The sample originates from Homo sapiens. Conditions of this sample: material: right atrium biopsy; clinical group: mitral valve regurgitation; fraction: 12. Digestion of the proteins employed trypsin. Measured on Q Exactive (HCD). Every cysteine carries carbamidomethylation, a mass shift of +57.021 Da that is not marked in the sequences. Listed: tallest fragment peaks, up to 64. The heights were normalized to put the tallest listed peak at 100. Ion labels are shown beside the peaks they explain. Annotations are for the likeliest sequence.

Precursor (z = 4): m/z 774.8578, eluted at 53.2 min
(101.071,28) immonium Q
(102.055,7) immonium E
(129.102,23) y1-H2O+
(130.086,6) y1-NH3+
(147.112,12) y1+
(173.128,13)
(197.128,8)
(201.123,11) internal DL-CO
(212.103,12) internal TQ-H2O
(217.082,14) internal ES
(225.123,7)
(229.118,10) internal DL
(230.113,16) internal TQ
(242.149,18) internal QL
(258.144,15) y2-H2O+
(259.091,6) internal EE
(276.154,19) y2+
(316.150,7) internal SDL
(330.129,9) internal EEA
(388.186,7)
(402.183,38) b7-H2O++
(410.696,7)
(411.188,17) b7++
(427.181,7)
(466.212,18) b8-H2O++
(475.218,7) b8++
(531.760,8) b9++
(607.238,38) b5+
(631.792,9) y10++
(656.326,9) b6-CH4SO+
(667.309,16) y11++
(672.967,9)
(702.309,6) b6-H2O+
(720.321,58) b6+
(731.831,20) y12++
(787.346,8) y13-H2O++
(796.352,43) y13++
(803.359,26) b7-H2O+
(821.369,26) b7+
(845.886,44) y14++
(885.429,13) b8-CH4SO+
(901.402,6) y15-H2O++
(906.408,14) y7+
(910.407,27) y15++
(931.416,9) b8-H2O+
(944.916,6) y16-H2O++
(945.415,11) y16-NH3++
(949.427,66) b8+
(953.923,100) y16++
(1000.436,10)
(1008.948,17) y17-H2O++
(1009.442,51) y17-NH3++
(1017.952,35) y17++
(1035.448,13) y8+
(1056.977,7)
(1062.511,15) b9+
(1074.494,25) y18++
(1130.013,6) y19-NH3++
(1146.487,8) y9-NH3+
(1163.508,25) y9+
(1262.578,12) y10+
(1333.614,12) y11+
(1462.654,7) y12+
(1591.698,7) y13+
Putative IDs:
* KM[+15.9949]ESDLTQLQSEVEEAVQECRNAEEK (prob. 0.99)
Elemental formula: C124H206N36O52S2 | Theoretical neutral mass: 3095.4023 Da | Cleavages seen: 17 of 25 | Species: Homo sapiens | Order not shown by the fragments: K1-D5, C20-E24